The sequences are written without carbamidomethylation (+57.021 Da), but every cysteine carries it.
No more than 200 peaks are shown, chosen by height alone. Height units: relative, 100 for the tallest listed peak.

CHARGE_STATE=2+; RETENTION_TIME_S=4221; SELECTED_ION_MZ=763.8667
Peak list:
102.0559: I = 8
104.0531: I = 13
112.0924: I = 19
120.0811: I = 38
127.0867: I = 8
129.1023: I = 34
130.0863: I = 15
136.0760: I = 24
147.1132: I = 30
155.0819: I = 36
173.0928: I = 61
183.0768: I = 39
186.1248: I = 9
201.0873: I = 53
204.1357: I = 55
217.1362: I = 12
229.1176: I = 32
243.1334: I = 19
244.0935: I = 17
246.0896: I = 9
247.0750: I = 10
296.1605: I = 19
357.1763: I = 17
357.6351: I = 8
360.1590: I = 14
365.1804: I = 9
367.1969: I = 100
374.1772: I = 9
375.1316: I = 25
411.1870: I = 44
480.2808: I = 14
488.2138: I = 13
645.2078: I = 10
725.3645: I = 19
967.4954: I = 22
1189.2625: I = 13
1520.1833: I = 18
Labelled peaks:
147.1132 → y1
204.1357 → y2
367.1969 → y3
480.2808 → y4
725.3645 → y6
967.4954 → y8
201.0873 → b2
129.1023 → y1-H2O
130.0863 → y1-NH3
186.1248 → y2-H2O
183.0768 → b2-H2O
296.1605 → b3-H2O
411.1870 → b4-H2O
102.0559 → a1
173.0928 → a2
229.1176 → internal LD
243.1334 → internal LE
244.0935 → internal EN
246.0896 → internal NM
247.0750 → internal DM
357.1763 → internal LEN
360.1590 → internal LDM
374.1772 → internal MLE
375.1316 → internal ENM
104.0531 → immonium M
136.0760 → immonium Y
Match: EALDMLENMIYGK
Posterior probability: 99%
Formula: C66H107N15O22S2; Monoisotopic mass: 1525.7157 Da; Share of listed intensity explained: 79%; Cleavages seen: 7 of 12; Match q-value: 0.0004; Order not shown by the fragments: E1-A2, L3-M5, L6-E7, N8-M9

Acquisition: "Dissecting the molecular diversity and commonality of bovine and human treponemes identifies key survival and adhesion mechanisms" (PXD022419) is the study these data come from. Sample details: organism: Treponema pedis; material: cell pellet. Peptides were generated by digestion with trypsin. MS instrument: Q Exactive.